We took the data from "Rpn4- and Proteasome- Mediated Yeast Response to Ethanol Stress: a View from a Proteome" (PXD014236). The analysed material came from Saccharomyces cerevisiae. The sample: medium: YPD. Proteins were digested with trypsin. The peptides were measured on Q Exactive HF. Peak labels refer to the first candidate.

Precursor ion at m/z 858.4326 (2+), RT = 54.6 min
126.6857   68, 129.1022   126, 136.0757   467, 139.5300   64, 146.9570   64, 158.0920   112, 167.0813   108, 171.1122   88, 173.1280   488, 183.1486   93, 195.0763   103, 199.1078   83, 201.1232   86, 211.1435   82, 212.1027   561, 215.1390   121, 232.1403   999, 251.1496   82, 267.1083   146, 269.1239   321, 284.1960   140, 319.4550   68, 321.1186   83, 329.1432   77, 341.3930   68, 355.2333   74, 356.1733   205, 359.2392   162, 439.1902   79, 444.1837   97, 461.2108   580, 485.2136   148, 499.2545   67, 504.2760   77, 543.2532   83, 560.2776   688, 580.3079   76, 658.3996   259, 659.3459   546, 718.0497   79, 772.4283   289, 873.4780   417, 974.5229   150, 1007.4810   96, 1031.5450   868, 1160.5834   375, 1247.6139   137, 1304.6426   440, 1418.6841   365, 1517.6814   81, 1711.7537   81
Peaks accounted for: 232.1403 [y2]; 1031.5450 [y11]; 560.2776 [y6]; 461.2108 [y5]; 212.1027 [int PN]; 659.3459 [y7]; 173.1280 [a2]; 1304.6426 [y14]; 873.4780 [y9]; 1160.5834 [y12]; 1418.6841 [y15]; 269.1239 [int PNG]; 772.4283 [y8]; 974.5229 [y10]; 1247.6139 [y13]; 215.1390 [int TL]; 158.0920 [y1-NH3]; 444.1837 [y5-NH3]; 183.1486 [int IP-CO]; 201.1232 [b2]; 543.2532 [y6-NH3]; 211.1435 [int IP]; 329.1432 [int VGGD]
Likeliest peptide: SIPNGSEGTTLVVGGDGR - very high, 99%
Monoisotopic mass: 1714.8486 Da
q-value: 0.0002
Precursor neutral mass: 1714.851 Da
Specificity: one end was not made by the enzyme